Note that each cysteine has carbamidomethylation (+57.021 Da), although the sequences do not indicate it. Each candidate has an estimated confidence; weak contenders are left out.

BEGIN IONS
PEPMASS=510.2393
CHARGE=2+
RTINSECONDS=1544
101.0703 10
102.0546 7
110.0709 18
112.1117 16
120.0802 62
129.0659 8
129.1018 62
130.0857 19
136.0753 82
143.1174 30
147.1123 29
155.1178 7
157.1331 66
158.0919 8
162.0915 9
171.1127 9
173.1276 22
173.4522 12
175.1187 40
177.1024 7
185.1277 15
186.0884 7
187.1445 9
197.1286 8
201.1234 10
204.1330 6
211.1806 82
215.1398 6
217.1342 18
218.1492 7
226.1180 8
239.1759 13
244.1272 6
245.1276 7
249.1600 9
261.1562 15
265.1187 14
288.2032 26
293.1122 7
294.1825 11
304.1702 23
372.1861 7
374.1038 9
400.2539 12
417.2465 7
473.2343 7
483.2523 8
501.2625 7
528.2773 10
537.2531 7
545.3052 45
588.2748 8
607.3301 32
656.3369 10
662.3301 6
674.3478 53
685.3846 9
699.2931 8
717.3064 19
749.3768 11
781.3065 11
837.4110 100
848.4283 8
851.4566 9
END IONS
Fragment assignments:
y1	147.1123
y2	261.1562
y6	781.3065
b2	239.1759
b4	483.2523
y1-H2O	129.1018
y1-NH3	130.0857
y2-NH3	244.1272
y3-H2O	372.1861
y4-CH4SO	473.2343
y6-CH4SO	717.3064
a1	112.1117
a2	211.1806
imm E	102.0546
Peptide candidates:
#1 (+26.02)-LVEDM(+15.99)ENK (60%)
Measured neutral mass: 1018.464 Da

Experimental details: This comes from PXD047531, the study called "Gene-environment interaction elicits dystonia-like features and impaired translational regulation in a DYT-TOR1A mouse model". Organism(s): Mus musculus. Sample conditions: material: cerebral cortex; treatment: naive (no nerve injury); fraction: 5. The protease here was trypsin. Instrument = Orbitrap Fusion; fragmentation = HCD.